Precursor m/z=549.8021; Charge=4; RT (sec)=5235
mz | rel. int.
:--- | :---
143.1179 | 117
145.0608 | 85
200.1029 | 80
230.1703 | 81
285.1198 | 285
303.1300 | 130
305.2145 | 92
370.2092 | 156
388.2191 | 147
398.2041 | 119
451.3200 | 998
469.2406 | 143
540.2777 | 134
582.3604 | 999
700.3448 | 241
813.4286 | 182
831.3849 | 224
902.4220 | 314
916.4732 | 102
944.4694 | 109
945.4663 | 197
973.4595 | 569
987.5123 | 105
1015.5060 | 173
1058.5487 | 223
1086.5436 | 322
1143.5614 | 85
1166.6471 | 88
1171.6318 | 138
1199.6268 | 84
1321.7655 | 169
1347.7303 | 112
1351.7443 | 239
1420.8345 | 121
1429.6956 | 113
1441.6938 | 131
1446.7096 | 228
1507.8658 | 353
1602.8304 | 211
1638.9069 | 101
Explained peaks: 451.32 y1; 582.36 y2; 1321.77 y8; 1420.83 y9; 1507.87 y10; 1638.91 y11; 145.06 b2; 303.13 b4; 285.12 b4-H2O; 398.20 b5-H2O; 469.24 b6-H2O; 540.28 b7-H2O; 305.21 tag ion
Possible sequences: {"SGTGIAAMSVMRPELIMK(+304.21)": "good"}
Mass error: -0.4 ppm | Share of listed intensity explained: 44% | Backbone bonds with an ion: 8 of 17 | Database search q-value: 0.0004 | Protein match: V-type proton ATPase 16 kDa proteolipid subunit c (Atp6v0c, P63081) | Protein positions: 37-54 | Stretches of unproven order: S1-G2, T3-G4, I5-A7, M11-I16

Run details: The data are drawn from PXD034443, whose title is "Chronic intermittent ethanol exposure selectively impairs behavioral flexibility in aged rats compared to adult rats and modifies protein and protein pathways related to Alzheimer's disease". Origin (species): Rattus norvegicus. The sample: material: hippocampus; time: young adult (8 weeks old at start); tmt mix: ethanol gavage and water gavage rats; fraction: 8. The sample was digested using trypsin. Analysis was carried out on Q Exactive HF.